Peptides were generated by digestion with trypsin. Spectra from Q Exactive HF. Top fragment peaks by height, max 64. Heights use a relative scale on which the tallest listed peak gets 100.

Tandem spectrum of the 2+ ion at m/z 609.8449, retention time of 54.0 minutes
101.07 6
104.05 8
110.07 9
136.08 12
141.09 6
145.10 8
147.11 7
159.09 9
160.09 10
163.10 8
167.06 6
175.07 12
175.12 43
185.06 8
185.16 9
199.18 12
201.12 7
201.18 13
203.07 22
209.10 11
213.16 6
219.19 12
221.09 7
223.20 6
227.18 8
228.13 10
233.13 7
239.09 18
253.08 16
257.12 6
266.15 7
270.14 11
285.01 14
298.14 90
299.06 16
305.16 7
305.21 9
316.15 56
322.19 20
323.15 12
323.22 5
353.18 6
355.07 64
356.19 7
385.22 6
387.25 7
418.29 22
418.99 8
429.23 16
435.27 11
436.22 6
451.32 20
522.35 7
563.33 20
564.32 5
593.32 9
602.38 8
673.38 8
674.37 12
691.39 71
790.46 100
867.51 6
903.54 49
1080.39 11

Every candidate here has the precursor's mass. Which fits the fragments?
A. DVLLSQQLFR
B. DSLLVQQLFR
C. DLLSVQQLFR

B
b and y ions with a match: 5 for A, 10 for B and 7 for C.

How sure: confident, 99%
Fragment annotation: y1 at 175.12, y2 at 322.19, y3 at 435.27, y4 at 563.33, y5 at 691.39, y6 at 790.46, y7 at 903.54, b2 at 203.07, b3 at 316.15, b4 at 429.23, y2-17 at 305.16, y5-17 at 674.37, b2-18 at 185.06, b3-18 at 298.14, a2 at 175.07, LV-28 internal at 185.16, LL-28 internal at 199.18, SL internal at 201.12, LV internal at 213.16, LL internal at 227.18, VQ internal at 228.13, QQ internal at 257.12, VQQ internal at 356.19, Imm-Q at 101.07